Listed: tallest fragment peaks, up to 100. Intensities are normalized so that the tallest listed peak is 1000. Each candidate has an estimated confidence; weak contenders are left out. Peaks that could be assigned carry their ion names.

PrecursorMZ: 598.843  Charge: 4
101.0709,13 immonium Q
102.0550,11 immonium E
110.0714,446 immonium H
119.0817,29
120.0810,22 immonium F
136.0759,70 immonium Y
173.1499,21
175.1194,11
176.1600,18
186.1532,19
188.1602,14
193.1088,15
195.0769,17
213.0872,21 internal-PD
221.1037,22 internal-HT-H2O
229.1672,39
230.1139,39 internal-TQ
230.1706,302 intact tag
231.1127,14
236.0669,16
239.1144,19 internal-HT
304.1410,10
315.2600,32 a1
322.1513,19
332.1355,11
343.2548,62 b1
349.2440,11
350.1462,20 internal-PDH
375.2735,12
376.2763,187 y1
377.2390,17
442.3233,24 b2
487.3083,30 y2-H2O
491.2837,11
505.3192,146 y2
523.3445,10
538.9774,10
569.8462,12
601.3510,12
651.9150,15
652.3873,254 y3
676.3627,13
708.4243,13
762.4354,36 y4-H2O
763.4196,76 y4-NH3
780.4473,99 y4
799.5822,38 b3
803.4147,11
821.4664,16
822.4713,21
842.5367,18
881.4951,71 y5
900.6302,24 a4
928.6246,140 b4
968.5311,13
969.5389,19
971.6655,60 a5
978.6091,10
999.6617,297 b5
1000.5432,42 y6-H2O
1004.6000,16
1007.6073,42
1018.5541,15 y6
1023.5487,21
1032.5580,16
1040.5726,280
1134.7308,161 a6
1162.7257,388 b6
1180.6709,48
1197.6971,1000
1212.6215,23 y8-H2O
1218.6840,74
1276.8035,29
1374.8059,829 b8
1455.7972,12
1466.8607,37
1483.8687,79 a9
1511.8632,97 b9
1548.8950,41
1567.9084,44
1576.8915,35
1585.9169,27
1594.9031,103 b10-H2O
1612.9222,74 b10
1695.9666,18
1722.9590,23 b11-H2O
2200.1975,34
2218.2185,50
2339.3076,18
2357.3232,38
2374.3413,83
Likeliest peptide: (tmt)-IVK(tmt)EAYPDHTQFEK(tmt) (very strong, 99%)
Chemical formula: C102[13C]12H177N22[15N]3O30 | Theoretical neutral mass: 2391.3407 Da | Explained intensity: 64% | From protein: Thymocyte nuclear protein 1 (THYN1, Q9P016) | Taxon: Homo sapiens | Observed mass: 2391.343 Da

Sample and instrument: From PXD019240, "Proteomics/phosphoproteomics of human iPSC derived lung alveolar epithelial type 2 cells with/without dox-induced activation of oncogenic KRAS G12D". Sampled organism(s): Homo sapiens. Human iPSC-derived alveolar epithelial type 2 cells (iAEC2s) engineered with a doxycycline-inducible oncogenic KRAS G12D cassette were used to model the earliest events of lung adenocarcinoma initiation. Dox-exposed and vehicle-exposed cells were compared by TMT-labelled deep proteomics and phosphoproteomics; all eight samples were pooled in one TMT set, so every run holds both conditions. Recorded for this sample: strain: iPSC line with NKX2-1 GFP and SFTPC tdTomato reporters; material: iPSC-derived alveolar epithelial type 2 cells; genotype: doxycycline-inducible KRAS G12D in AAVS1; extract: whole proteome; tmt mix: doxycycline vs vehicle. Protein cleavage by trypsin. Spectra were acquired on Q Exactive HF-X. Fragments with a clear isotope pattern were recalculated as singly charged ions.